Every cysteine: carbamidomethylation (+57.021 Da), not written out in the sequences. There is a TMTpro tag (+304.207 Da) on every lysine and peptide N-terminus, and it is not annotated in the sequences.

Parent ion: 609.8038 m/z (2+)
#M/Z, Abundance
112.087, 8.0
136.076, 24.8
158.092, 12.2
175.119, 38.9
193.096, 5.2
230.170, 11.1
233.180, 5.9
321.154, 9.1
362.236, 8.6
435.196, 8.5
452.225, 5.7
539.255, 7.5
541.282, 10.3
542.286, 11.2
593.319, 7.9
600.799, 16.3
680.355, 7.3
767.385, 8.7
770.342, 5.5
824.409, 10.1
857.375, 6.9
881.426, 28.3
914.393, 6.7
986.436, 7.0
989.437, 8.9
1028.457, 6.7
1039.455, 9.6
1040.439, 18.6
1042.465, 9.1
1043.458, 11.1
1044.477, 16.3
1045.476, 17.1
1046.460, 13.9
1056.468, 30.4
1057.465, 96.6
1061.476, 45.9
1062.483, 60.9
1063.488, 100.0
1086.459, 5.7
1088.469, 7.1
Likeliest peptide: GSGSSSGGYR (confidence 0.99)
Elemental formula: C43[13C]7H80N14[15N]2O19 | Monoisotopic mass: 1217.5961 Da | Precursor mass error: -2.5 ppm | Intensity explained: 29% | Cleavages seen: 8 of 9 | Source protein: Keratin, type II cytoskeletal 1 (KRT1, P04264) | Protein's organism: Homo sapiens | Observed mass: 1217.593 Da | Cleavage: one end was not made by the enzyme
Explained peaks:
* 112.09 = R-NH3 immonium
* 136.08 = Y immonium
* 158.09 = y1-NH3
* 175.12 = y1
* 321.15 = y2-NH3
* 362.24 = b1
* 435.20 = y4-NH3
* 452.23 = y4
* 539.26 = y5
* 593.32 = b4
* 600.80 = parent-H2O(2+)
* 680.36 = b5
* 767.39 = b6
* 770.34 = y8
* 824.41 = b7
* 857.38 = y9
* 881.43 = b8

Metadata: Sample origin: Homo sapiens. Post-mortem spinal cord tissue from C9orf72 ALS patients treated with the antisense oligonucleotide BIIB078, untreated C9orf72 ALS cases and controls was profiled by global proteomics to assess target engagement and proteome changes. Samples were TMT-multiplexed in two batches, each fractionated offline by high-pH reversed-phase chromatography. Enzyme used for proteolysis: trypsin. Acquired on Orbitrap Astral with HCD.